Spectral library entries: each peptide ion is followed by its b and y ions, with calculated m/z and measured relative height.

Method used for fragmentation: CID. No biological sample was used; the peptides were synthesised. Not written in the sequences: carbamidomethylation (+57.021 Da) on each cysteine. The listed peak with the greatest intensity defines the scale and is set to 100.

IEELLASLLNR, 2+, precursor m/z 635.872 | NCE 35
243.13	16.2 b2
289.16	36.8 y2
301.68	1.5 y5^2
372.18	17.7 b3
402.25	52.9 y3
450.29	1.5 y8^2
485.26	36.8 b4
514.81	10.3 y9^2
515.33	35.3 y4
579.33	10.3 y10^2
598.34	57.4 b5
602.36	80.9 y5
669.38	48.5 b6
673.40	100.0 y6
756.41	19.1 b7
786.48	51.5 y7
869.50	30.9 b8
899.57	14.7 y8
982.58	33.8 b9
1028.61	26.5 y9
1096.62	7.4 b10
1157.65	2.9 y10

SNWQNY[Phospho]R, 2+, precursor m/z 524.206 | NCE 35
175.12	4.0 y1
202.08	10.0 b2
330.63	1.0 y4^2
388.16	12.0 b3
418.15	8.0 y2
423.67	73.0 y5^2
480.69	5.0 y6^2
516.22	100.0 b4
532.19	31.0 y3
630.26	3.0 b5
660.25	11.0 y4
846.33	33.0 y5
873.29	2.0 b6

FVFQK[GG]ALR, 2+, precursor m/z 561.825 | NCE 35
175.12	6.0 y1
247.14	17.0 b2
288.20	11.0 y2
359.24	15.0 y3
365.22	2.0 y5^2
382.71	1.0 b5^2
394.21	4.0 b3
438.76	100.0 y6^2
488.29	8.0 y7^2
522.27	4.0 b4
601.38	24.0 y4
729.44	19.0 y5
764.41	14.0 b5
835.45	8.0 b6
876.51	51.0 y6
948.53	13.0 b7

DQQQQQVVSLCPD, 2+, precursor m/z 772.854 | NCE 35
231.10	7.0 y2
372.15	1.0 b3
391.13	34.0 y3
500.21	3.0 b4
504.21	3.0 y4
591.24	75.0 y5
628.27	9.0 b5
690.31	45.0 y6
756.33	23.0 b6
789.38	12.0 y7
855.40	22.0 b7
917.44	14.0 y8
954.46	100.0 b8
1041.50	9.0 b9
1045.50	6.0 y9
1154.58	41.0 b10
1173.56	2.0 y10
1314.61	25.0 b11

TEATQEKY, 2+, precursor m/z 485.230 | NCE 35
182.08	42.8 y1
231.10	7.1 b2
284.14	35.7 y4^2
302.13	14.3 b3
310.18	14.3 y2
394.69	100.0 b7^2
403.18	71.4 b4
434.71	14.3 y7^2
439.22	14.3 y3
660.28	14.3 b6
668.33	92.9 y5
739.36	14.3 y6
788.38	57.1 b7

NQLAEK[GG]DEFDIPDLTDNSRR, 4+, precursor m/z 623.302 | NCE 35
209.63	1.0 y3^2
243.11	7.0 b2
356.19	6.0 b3
358.52	2.0 y9^3
427.23	3.0 b4
431.23	5.0 y7^2
457.22	1.0 b7^2
483.58	3.0 y12^3
521.74	1.0 b8^2
537.27	36.0 y9^2
556.27	3.0 b5
593.81	10.0 y10^2
595.28	5.0 b9^2
645.64	9.0 y15^3
651.33	15.0 y11^2
652.79	13.0 b10^2
688.66	9.0 y16^3
709.33	3.0 b11^2
712.34	49.0 y17^3
724.86	13.0 y12^2
750.03	100.0 y18^3
789.38	6.0 y13^2
846.89	6.0 y14^2

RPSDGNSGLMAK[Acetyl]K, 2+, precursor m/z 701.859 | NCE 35
254.16	45.0 b2
314.15	3.0 b6^2
317.22	100.0 y2
341.19	4.0 b3
345.20	1.0 y6^2
357.66	2.0 b7^2
386.17	4.0 b8^2
388.26	28.0 y3
388.72	4.0 y7^2
442.71	10.0 b9^2
445.74	2.0 y8^2
456.22	89.0 b4
474.25	7.0 y9^2
508.23	7.0 b10^2
513.24	17.0 b5
519.30	30.0 y4
531.77	3.0 y10^2
543.75	5.0 b11^2
623.81	5.0 y12^2
627.28	12.0 b6
628.81	30.0 b12^2
632.38	7.0 y5
689.40	10.0 y6
714.32	6.0 b7
771.34	9.0 b8
776.43	9.0 y7
884.42	54.0 b9
890.48	3.0 y8
947.50	100.0 y9
1015.46	71.0 b10
1062.52	7.0 y10
1086.50	96.0 b11
1149.56	12.0 y11
1246.61	16.0 y12
1256.61	73.0 b12

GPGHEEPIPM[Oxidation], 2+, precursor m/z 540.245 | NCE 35
166.05	4.0 y1
263.11	73.0 y2
409.20	1.0 b8^2
457.72	5.0 b9^2
473.24	3.0 y4
478.20	1.0 b5
607.25	4.0 b6
817.38	100.0 b8
914.44	1.0 b9